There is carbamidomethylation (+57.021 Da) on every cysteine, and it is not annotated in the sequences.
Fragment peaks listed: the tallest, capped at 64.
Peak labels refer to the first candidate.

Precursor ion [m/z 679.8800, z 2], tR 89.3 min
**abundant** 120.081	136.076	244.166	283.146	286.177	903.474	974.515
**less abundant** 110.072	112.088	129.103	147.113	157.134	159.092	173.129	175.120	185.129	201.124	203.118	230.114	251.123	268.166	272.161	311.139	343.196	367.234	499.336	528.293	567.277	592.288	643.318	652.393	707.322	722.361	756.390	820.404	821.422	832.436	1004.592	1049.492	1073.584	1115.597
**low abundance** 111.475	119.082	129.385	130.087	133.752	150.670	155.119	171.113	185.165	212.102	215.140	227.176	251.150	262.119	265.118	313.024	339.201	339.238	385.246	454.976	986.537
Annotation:
112.088 → imm. R-NH3
129.103 → y1-H2O
130.087 → y1-NH3
147.113 → y1
157.134 → a2
171.113 → int VA
173.129 → int TV-CO
185.129 → b2
201.124 → int TV
212.102 → int AAS-H2O
230.114 → int AAS
244.166 → y2
268.166 → b3-H2O
272.161 → int ATV
286.177 → b3
343.196 → int ATVA
367.234 → b4-H2O
385.246 → b4
499.336 → y4
528.293 → y10-H2O^2
832.436 → y7
903.474 → y8
974.515 → y9
1073.584 → y10
1115.597 → b11
Best candidate: LATVAASMDRVPK
Probability: 99%
Not ruled out: nothing close
PTMs: none | Elemental formula: C58H103N17O18S | Calculated monoisotopic mass: 1357.7388 Da | Share of listed intensity explained: 51% | Protein match: Enhancer of polycomb homolog 2 (EPC2, Q52LR7) | Residues: 760-772 | Neutral mass: 1357.745 Da | Stretches of unproven order: L1-A2, S7-D9, R10-V11

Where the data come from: Sample from Homo sapiens. The sample: strain: HEK293T; material: cells; method: Q Exactive, data-dependent MS/MS. For digestion, trypsin was used. Fragmentation was done with HCD.